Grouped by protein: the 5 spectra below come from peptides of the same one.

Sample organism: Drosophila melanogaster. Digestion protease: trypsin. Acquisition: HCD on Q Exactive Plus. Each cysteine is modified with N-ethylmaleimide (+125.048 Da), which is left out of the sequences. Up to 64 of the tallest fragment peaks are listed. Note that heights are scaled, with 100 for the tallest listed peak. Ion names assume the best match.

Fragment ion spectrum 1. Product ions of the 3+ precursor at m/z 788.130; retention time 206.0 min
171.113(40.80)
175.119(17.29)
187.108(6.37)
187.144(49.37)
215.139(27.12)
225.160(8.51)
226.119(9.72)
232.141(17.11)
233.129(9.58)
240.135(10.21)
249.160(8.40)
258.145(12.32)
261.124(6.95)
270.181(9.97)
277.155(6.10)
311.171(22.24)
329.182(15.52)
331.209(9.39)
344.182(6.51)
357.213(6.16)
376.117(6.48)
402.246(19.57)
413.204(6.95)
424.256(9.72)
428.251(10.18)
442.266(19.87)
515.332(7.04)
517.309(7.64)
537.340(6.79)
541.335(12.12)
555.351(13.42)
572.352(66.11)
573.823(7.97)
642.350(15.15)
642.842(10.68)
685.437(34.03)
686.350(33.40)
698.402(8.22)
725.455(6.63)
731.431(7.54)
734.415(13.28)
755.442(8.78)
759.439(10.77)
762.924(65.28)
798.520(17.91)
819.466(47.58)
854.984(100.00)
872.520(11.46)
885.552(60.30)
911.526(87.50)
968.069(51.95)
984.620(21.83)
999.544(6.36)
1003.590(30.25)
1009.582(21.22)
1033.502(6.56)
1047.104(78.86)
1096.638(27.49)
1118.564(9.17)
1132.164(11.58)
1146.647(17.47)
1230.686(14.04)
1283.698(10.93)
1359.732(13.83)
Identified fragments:
- b2, 171.113
- y1, 175.119
- internal-VS, 187.108
- internal-TL-CO, 187.144
- internal-TL, 215.139
- internal-AVS-H2O, 240.135
- internal-AVS, 258.145
- b3, 270.181
- internal-AVSA, 329.182
- internal-IET, 344.182
- b4, 357.213
- b5, 428.251
- y4, 517.309
- b6, 541.335
- y9²⁺, 573.823
- y10²⁺, 642.350
- y19³⁺, 698.402
- b8, 725.455
- y20³⁺, 731.431
- y12²⁺, 734.415
- y6, 759.439
- y13²⁺, 762.924
- y14²⁺, 819.466
- y15²⁺, 854.984
- y7, 872.520
- y16²⁺, 911.526
- y17²⁺, 968.069
- y18²⁺, 1003.590
- y8, 1009.582
- y19²⁺, 1047.104
- y20²⁺, 1096.638
- y21²⁺, 1132.164
- y9, 1146.647
- y10, 1283.698
Best match: VAVSALLALGALHHHLIETLQR
Probability correct: 99%
Other candidates: n/a

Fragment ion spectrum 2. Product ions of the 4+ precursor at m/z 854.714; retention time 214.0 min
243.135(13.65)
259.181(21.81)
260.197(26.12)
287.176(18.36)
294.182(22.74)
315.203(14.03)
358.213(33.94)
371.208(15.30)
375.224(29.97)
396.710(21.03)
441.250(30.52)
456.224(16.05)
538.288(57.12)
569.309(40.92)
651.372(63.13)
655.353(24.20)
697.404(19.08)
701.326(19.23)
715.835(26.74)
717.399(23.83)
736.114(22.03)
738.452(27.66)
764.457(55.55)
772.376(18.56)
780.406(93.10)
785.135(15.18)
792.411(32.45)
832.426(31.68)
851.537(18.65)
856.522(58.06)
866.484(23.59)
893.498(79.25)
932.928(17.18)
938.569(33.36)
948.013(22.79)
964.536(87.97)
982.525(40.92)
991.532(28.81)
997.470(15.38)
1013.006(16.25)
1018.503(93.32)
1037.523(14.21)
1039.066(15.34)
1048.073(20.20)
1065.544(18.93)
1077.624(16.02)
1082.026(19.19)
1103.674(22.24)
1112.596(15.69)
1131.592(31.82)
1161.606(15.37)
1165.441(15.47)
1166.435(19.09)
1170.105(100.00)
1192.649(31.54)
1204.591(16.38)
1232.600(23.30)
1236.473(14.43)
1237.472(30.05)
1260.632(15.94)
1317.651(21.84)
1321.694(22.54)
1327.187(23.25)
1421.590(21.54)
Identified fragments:
- internal-IE, 243.135
- y2, 260.197
- b3, 315.203
- y3, 375.224
- y4, 538.288
- y5, 651.372
- b8, 738.452
- y6, 764.457
- b22³⁺, 780.406
- b9, 851.537
- b17²⁺, 866.484
- y7, 893.498
- b10, 938.569
- b18²⁺, 948.013
- y8, 964.536
- b19-H2O²⁺, 982.525
- b19²⁺, 991.532
- b20-H2O²⁺, 1039.066
- b20²⁺, 1048.073
- y9, 1077.624
- b21²⁺, 1112.596
- b22²⁺, 1170.105
- y10, 1192.649
- y11, 1321.694
Best match: KSVPGVGLISPPPHHDIYSIEDLAELIYDLK
Probability correct: 90%
Other candidates: n/a

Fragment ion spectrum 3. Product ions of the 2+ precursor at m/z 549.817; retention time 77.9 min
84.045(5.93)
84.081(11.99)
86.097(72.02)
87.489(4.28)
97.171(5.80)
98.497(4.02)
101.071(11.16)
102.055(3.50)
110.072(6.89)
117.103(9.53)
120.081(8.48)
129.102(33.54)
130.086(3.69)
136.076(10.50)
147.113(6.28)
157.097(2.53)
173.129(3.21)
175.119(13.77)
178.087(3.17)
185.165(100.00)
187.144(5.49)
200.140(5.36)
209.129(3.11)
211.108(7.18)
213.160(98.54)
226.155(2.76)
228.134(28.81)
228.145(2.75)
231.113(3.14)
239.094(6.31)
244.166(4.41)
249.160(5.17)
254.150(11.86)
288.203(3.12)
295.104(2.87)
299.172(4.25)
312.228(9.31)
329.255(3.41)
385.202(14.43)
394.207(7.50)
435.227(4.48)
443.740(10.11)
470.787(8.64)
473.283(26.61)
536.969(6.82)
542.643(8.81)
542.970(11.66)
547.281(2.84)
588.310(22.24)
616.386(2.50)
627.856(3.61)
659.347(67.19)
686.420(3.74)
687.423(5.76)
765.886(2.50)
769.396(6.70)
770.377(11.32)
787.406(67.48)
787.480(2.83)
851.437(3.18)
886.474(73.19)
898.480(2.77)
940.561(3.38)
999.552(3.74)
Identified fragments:
- immonium Q-NH3, 84.045
- immonium L/I, 86.097
- immonium Q, 101.071
- y1, 175.119
- a2, 185.165
- internal-VQ-CO, 200.140
- b2, 213.160
- internal-VQ, 228.134
- y2, 288.203
- internal-VQA, 299.172
- b3, 312.228
- y7-H2O²⁺, 385.202
- y7²⁺, 394.207
- y8-NH3²⁺, 435.227
- y8²⁺, 443.740
- y4, 473.283
- y5, 588.310
- y6, 659.347
- y7-H2O, 769.396
- y7-NH3, 770.377
- y7, 787.406
- y8, 886.474
- y9, 999.552
Best match: VIVQADGQLR
Probability correct: 99%
Other candidates: n/a

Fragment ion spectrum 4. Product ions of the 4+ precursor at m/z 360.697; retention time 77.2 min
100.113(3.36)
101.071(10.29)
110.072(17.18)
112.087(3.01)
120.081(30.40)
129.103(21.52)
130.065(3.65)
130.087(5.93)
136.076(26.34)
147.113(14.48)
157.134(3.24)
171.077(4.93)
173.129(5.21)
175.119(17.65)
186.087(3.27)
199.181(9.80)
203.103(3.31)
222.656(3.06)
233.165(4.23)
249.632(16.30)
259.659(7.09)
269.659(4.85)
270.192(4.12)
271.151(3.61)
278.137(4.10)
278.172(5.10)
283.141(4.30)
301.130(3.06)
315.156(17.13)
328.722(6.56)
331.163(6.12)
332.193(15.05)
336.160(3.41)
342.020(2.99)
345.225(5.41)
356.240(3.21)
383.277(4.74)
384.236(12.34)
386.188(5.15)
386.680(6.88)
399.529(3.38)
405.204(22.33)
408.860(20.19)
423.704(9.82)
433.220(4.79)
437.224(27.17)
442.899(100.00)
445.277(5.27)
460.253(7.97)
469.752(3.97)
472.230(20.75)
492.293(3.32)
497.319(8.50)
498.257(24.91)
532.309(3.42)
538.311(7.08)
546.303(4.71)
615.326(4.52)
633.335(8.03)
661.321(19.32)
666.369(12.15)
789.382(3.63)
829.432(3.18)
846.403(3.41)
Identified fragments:
- immonium Q, 101.071
- immonium H, 110.072
- immonium R-NH3, 112.087
- immonium Y, 136.076
- y1, 175.119
- internal-GQ, 186.087
- a2, 199.181
- y3²⁺, 249.632
- internal-LR, 270.192
- internal-RN, 271.151
- internal-PGQ, 283.141
- internal-YH, 301.130
- y7³⁺, 315.156
- y4²⁺, 331.163
- b3, 383.277
- internal-LRN, 384.236
- y5-NH3²⁺, 386.680
- y9³⁺, 405.204
- y6²⁺, 423.704
- y10³⁺, 442.899
- y7²⁺, 472.230
- b4, 497.319
- y3, 498.257
- b10²⁺, 633.335
- y4, 661.321
- y5, 789.382
- y6, 846.403
Best match: ILRNPGQYHWR
Probability correct: 99%
Other candidates: n/a

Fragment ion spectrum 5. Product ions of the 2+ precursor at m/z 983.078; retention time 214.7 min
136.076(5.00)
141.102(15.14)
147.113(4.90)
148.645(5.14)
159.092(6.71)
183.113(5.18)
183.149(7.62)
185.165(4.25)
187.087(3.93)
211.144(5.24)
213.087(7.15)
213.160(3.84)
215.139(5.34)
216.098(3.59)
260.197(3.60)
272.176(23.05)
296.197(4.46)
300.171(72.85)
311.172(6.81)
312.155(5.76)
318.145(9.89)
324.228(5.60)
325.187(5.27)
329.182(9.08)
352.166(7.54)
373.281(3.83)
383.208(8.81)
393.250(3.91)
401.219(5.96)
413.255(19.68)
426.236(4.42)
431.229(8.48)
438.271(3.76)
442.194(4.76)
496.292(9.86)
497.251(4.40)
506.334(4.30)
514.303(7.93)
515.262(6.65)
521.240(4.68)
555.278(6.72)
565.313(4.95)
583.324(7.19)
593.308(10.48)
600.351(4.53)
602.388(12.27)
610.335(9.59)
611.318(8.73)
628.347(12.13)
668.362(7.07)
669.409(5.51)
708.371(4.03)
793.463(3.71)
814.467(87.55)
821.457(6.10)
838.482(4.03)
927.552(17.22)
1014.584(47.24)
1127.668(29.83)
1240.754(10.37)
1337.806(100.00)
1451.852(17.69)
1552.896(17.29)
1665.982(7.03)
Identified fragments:
- y1, 147.113
- immonium W, 159.092
- internal-PI-CO, 183.149
- internal-PI, 211.144
- internal-PD, 213.087
- internal-LT, 215.139
- internal-TN, 216.098
- y2, 260.197
- a2, 272.176
- b2, 300.171
- internal-LTN-H2O, 311.172
- internal-PIL, 324.228
- internal-NPI, 325.187
- internal-LTN, 329.182
- y3, 373.281
- internal-WLT-H2O, 383.208
- internal-WLT, 401.219
- b3, 413.255
- internal-LTNP, 426.236
- internal-NPIL, 438.271
- internal-PDTQ, 442.194
- b4-H2O, 496.292
- b4, 514.303
- internal-WLTN, 515.262
- internal-PDTQL, 555.278
- a5, 600.351
- y5, 602.388
- b5-H2O, 610.335
- b5-NH3, 611.318
- b5, 628.347
- internal-PDTQLL, 668.362
- y12²⁺, 669.409
- b6-NH3, 708.371
- y7, 814.467
- b7-NH3, 821.457
- b7, 838.482
- y8, 927.552
- y9, 1014.584
- y10, 1127.668
- y11, 1240.754
- y12, 1337.806
- y13, 1451.852
- y14, 1552.896
- y15, 1665.982
Best match: IWLTNPILSIPDTQLLK
Probability correct: 99%
Other candidates: n/a

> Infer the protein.
Glutamate synthase [NADH] (Glts, M9NFH8).